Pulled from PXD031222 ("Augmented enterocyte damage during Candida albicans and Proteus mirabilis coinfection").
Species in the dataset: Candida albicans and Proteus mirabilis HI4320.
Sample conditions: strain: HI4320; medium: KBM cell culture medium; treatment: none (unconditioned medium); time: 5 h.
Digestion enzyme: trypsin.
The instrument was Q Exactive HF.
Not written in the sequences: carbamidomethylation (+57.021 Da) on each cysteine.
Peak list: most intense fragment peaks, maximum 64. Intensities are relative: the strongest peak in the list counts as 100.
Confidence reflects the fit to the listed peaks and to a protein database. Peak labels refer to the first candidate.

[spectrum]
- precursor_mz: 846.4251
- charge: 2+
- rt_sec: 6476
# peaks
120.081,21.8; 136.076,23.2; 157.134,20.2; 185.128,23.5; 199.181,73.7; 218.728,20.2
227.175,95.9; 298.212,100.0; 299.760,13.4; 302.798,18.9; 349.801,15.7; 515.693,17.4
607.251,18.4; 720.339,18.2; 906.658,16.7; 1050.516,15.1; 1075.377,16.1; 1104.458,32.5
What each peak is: {"y5": 607.251, "y6 +L": 720.339, "b2 +II": 227.175, "b3 +A": 298.212, "a2": 199.181, "internal-IA-CO": 157.134, "internal-IA": 185.128}
Call: IIAILGM[+15.9949]DELSEEDK
ID confidence: moderate, 80%